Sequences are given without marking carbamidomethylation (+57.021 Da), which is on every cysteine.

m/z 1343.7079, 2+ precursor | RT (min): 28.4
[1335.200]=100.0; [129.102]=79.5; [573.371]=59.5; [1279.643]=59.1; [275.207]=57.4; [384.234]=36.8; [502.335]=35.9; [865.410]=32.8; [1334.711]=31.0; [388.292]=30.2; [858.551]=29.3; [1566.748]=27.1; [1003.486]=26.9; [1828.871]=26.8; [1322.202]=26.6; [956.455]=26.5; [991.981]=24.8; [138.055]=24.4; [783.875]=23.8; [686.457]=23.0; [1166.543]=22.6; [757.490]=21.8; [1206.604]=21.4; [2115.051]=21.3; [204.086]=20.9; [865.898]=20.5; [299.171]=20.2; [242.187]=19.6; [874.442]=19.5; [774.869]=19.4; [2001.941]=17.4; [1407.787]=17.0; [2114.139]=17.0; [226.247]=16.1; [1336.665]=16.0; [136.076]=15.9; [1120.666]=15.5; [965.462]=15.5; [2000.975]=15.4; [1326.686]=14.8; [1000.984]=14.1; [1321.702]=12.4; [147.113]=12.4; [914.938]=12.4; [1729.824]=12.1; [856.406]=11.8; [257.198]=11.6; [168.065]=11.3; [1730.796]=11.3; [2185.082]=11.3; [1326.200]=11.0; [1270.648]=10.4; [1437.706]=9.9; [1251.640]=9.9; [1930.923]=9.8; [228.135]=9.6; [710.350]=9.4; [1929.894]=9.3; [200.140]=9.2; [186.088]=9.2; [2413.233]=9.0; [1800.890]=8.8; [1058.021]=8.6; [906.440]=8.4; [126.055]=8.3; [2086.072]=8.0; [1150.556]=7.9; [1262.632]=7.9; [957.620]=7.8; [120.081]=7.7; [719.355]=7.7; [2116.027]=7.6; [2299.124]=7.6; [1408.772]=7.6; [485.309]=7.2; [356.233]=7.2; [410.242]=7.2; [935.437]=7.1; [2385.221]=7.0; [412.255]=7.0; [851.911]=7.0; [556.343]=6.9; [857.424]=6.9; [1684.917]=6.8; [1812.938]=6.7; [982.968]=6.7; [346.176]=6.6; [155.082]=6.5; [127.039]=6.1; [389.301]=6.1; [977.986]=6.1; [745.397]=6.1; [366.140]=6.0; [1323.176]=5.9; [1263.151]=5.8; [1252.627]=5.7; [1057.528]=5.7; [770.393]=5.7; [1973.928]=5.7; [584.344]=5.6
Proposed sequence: LGGRPTYEEYLGTEYVTAIANLKK
Conf.: secure
Theoretical neutral mass: 2685.4014 Da
Precursor mass error: -0.1 ppm
Bonds covered: 19 of 23
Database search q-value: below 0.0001
Stretches of unproven order: L1-G3, P5-Y7
Ions assigned: 147.113 [y1], 275.207 [y2], 388.292 [y3], 502.335 [y4], 573.371 [y5], 686.457 [y6], 757.490 [y7], 858.551 [y8], 957.620 [y9], 1120.666 [y10], 1407.787 [y13], 228.135 [b3], 384.234 [b4], 745.397 [b7], 874.442 [b8], 1003.486 [b9], 1166.543 [b10], 1279.643 [b11], 1336.665 [b12], 1437.706 [b13], 719.355 [b13^2], 1566.748 [b14], 783.875 [b14^2], 1729.824 [b15], 865.410 [b15^2], 1828.871 [b16], 914.938 [b16^2], 1929.894 [b17], 965.462 [b17^2], 2000.975 [b18], 1000.984 [b18^2], 1057.528 [b19^2], 2185.082 [b20], 2299.124 [b21], 1206.604 [b22^2], 1270.648 [b23^2], 129.102 [y1-H2O], 257.198 [y2-H2O], 485.309 [y4-NH3], 556.343 [y5-NH3], 857.424 [b8-NH3], 710.350 [b13-H2O^2], 774.869 [b14-H2O^2], 856.406 [b15-H2O^2], 906.440 [b16-NH3^2], 956.455 [b17-H2O^2], 991.981 [b18-H2O^2], 200.140 [a3], 1251.640 [a11], 1800.890 [a16], 1334.711 [parent-H2O^2], 1335.200 [parent-NH3^2], 186.088 [int AN], 242.187 [int LK], 299.171 [int IAN], 412.255 [int IANL], 136.076 [imm Y], 1058.021 [b19^2+i]

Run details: Protein digestion was performed with trypsin. These spectra were measured on Orbitrap Exploris 480.